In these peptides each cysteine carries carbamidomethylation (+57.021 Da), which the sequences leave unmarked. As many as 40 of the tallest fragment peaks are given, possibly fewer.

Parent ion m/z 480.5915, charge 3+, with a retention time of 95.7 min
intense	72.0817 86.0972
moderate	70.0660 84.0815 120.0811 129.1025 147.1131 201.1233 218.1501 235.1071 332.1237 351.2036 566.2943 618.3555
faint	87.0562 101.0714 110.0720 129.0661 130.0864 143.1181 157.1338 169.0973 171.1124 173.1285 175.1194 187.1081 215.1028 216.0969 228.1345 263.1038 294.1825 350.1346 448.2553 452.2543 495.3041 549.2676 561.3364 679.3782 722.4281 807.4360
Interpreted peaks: 147.1131 (y(1)) | 294.1825 (y(2)) | 351.2036 (y(3)) | 452.2543 (y(4)) | 566.2943 (y(5)) | 679.3782 (y(6)) | 807.4360 (y(8)) | 215.1028 (b(2)) | 129.1025 (y(1)-H2O) | 130.0864 (y(1)-NH3) | 549.2676 (y(5)-NH3) | 187.1081 (a(2)) | 101.0714 (AG-CO internal) | 129.0661 (AG internal) | 173.1285 (SL-CO internal) | 201.1233 (SL internal) | 216.0969 (NT internal) | 228.1345 (LN internal) | 235.1071 (FS internal) | 263.1038 (DF internal) | 332.1237 (DFS-H2O internal) | 350.1346 (DFS internal) | 72.0817 (imm V) | 84.0815 (imm K-NH3) | 86.0972 (imm L/I) | 87.0562 (imm N) | 120.0811 (imm F)
Likeliest peptide: VDFSLAGALNTGFK (0.99)
Modified residues: none
Molecular formula: C66H102N16O20
Calculated mass: 1438.7456 Da
Precursor error: +4.9 ppm
Bond coverage: 8 of 13
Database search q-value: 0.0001
Precursor neutral mass: 1438.753 Da
Order not fixed by the main ion series: V1-D2, F3-A6, G7-A8

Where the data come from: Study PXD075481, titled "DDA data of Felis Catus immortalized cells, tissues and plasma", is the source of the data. Taxon: Felis catus. Digested with trypsin. Instrument used: Q Exactive HF. Fragmentation used: HCD.